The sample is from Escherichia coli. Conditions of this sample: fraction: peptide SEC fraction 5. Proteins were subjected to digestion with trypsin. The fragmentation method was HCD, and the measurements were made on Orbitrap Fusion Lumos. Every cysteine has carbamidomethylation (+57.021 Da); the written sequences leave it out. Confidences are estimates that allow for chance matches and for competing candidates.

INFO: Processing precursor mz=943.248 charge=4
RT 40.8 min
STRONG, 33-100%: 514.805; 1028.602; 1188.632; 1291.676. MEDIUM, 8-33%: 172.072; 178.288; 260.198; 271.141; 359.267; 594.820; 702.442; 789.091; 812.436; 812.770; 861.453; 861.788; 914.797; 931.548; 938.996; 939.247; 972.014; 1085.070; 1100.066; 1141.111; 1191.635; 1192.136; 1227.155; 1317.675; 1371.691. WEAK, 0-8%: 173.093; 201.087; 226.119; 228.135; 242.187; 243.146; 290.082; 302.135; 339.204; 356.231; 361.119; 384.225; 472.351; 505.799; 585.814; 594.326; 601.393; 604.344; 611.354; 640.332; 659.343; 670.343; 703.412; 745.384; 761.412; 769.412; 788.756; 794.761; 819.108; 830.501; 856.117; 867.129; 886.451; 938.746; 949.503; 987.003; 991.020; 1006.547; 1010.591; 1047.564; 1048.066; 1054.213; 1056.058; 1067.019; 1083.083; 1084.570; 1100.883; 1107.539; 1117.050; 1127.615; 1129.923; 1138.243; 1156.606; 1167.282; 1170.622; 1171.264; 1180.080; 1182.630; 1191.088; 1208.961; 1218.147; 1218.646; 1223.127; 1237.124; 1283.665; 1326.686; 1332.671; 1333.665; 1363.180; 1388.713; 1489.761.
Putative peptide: not identified
Precursor neutral mass: 3768.963 Da